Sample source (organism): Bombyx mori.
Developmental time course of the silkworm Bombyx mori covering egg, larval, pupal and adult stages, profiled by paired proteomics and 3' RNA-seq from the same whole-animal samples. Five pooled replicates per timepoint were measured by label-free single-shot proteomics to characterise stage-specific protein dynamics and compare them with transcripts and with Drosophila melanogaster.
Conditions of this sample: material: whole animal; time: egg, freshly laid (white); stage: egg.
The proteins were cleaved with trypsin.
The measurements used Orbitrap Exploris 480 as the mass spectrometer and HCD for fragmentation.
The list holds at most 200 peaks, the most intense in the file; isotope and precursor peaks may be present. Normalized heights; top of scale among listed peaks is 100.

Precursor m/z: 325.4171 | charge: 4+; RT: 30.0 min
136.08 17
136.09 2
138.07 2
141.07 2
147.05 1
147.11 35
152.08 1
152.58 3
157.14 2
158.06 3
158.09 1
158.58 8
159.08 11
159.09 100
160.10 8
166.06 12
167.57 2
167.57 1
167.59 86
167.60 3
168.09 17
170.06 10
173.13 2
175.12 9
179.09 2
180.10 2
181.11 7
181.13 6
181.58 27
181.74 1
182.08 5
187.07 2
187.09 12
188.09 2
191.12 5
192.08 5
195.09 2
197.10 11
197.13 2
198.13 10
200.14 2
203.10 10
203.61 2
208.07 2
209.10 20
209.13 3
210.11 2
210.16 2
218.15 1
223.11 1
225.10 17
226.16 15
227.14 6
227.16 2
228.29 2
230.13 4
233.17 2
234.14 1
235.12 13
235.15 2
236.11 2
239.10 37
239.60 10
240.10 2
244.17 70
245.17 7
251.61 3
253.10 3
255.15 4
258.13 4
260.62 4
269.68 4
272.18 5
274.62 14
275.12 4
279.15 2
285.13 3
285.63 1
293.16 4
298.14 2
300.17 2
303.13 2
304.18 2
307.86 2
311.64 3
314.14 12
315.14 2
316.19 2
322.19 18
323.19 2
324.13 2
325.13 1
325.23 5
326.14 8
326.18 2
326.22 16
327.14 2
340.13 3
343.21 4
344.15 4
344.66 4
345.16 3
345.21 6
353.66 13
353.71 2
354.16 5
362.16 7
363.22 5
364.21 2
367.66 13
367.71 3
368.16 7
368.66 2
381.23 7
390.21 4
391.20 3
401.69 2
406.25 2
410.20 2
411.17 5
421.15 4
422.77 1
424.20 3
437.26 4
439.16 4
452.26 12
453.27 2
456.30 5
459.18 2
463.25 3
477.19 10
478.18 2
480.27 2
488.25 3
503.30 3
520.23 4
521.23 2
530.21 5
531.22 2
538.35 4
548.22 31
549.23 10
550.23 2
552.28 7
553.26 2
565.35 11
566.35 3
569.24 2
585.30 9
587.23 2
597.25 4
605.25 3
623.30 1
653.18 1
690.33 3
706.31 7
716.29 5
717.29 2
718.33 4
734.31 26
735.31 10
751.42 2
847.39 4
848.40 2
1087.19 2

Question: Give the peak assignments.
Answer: 147.11 [y1+]; 244.17 [y2+]; 381.23 [y3+]; 191.12 [y3++]; 452.26 [y4+]; 565.35 [y5+]; 751.42 [y6+]; 225.10 [b2+]; 362.16 [b3+]; 181.58 [b3++]; 477.19 [b4+]; 239.10 [b4++]; 548.22 [b5+]; 274.62 [b5++]; 734.31 [b6+]; 367.66 [b6++]; 847.39 [b7+]; 424.20 [b7++]; 226.16 [y2-H2O+]; 227.14 [y2-NH3+]; 363.22 [y3-H2O+]; 367.71 [y6-NH3++]; 344.15 [b3-H2O+]; 459.18 [b4-H2O+]; 530.21 [b5-H2O+]; 716.29 [b6-H2O+]; 197.10 [a2+]; 520.23 [a5+]; 706.31 [a6+]; 159.08 [int DA-CO]; 181.11 [int AH-CO]; 187.07 [int DA]; 209.10 [int AH]; 230.13 [int AW-CO]; 235.12 [int HP]; 253.10 [int HD]; 258.13 [int AW]; 272.18 [int WL-CO]; 300.17 [int WL]; 322.19 [int LAH]; 324.13 [int HDA]; 340.13 [int SHD]; 411.17 [int SHDA]; 159.09 [Imm-W]; 160.10 [Imm-W 13C]; 182.08 [b3++ 13C]; 210.11 [int AH 13C]; 239.60 [b4++ 13C]; 245.17 [y2+ 13C]; 275.12 [b5++ 13C]; 323.19 [int LAH 13C]; 368.16 [b6++ 13C]; 368.66 [b6++ 13C2]; 453.27 [y4+ 13C]; 521.23 [a5+ 13C]; 531.22 [b5-H2O+ 13C]; 549.23 [b5+ 13C]; 550.23 [b5+ 13C2]; 566.35 [y5+ 13C]; 717.29 [b6-H2O+ 13C]; 735.31 [b6+ 13C]

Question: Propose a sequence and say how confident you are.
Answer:
#1 HSHDAWLAHPK: 99%

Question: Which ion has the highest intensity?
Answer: m/z 159.09 represents Imm-W, namely the immonium ion of tryptophan.

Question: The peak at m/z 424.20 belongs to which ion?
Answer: m/z 424.20 is identified as b7++, representing the first 7 residues (HSHDAWL), charge 2+.

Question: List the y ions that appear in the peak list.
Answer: y1, y2, y3, y4, y5 and y6.